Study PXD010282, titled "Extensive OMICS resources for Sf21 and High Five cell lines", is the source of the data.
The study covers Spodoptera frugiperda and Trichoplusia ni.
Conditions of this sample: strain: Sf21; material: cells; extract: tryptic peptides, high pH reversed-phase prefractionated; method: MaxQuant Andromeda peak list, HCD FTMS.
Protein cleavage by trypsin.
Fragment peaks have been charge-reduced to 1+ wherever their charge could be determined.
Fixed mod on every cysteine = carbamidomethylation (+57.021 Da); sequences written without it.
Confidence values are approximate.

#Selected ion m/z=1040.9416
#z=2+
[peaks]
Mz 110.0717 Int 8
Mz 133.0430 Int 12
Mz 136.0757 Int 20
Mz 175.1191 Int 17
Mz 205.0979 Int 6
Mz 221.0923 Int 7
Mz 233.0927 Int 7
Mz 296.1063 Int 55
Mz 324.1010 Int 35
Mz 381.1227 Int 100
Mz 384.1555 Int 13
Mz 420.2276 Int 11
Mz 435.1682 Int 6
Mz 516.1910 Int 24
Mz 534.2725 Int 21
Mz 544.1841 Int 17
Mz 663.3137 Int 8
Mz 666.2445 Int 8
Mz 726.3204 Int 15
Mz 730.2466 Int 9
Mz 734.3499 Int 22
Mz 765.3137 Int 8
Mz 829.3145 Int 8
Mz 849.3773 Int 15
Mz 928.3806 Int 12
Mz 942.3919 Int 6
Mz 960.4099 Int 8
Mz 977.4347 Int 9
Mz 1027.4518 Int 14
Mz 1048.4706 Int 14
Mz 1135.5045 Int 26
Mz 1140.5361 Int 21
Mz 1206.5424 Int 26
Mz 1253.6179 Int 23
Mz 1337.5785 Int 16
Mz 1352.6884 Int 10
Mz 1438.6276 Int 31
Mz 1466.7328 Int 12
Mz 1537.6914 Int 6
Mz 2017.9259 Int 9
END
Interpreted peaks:
y3 +CIK	420.2276
y4 +N	534.2725
y5 +E	663.3137
y6 +A	734.3499
y7 +D	849.3773
y8 +Q	977.4347
y9 +A	1048.4706
y10 +S	1135.5045
y11 +A	1206.5424
y12 +M	1337.5785
y13 +T	1438.6276
y14 +V	1537.6914
b2 +CY	324.1010
b3 +G	381.1227
b4 +Y	544.1841
y8-NH3	960.4099
a1	133.0430
a2	296.1063
a4	516.1910
int. YG	221.0923
int. YGY	384.1555
immonium Y	136.0757
ID: CYGYVTMASAQDAENCIK, probability 99%
Formula: C86H133N23O31S3
Calculated monoisotopic mass: 2079.8700 Da
Cleavages seen: 14 of 17
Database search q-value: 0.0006
Order not shown by the fragments: C1-Y2, C16-K18